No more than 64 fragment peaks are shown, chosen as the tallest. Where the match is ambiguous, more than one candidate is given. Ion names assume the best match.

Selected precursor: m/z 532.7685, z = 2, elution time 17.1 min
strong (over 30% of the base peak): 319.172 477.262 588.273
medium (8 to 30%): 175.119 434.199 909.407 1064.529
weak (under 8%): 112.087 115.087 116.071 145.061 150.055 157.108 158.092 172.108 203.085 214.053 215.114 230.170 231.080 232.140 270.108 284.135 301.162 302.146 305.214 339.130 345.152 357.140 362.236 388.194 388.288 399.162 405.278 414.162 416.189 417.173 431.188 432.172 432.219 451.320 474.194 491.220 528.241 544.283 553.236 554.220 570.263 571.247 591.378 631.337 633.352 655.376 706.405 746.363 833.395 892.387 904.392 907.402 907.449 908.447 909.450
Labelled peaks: 175.12: y1 +R | 232.14: y2 +G | 319.17: y3 +S | 434.20: y4 +D | 491.22: y5 +G | 588.27: y6 +P | 362.24: b1 +(+304.21)-G | 477.26: b2 +D | 631.34: b4 +PG | 746.36: b5 +D | 833.40: b6 +S | 157.11: y1-H2O | 158.09: y1-NH3 | 215.11: y2-NH3 | 301.16: y3-H2O | 302.15: y3-NH3 | 416.19: y4-H2O | 417.17: y4-NH3 | 474.19: y5-NH3 | 570.26: y6-H2O | 571.25: y6-NH3 | 1064.53: p | 145.06: internal SG | 270.11: internal DPG | 357.14: internal PGDS | 414.16: internal PGDSG | 112.09: imm(R-NH3) | 305.21: cleaved tag
Leading candidate: (+304.21)-GDPGDSGR [confident, 99%]
PTMs: a TMTpro tag on the N-terminus
Formula: C36[13C]7H70N12[15N]2O17
Precursor mass error: +0.5 ppm
Backbone bonds with an ion: 7 of 7
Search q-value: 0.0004
Source protein: Collagen alpha-3(VI) chain (Col6a3, E9PWQ3)
Protein positions: 2152-2159
Species: Mus musculus
Precursor neutral mass: 1063.522 Da

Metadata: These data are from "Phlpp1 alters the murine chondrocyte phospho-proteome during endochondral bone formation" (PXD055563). Biological source: Mus musculus. Recorded for this sample: material: chondrocytes; extract: total protein (unenriched); fraction: 08. enzyme=trypsin. The mass spectrometer used for acquisition was Orbitrap Fusion Lumos.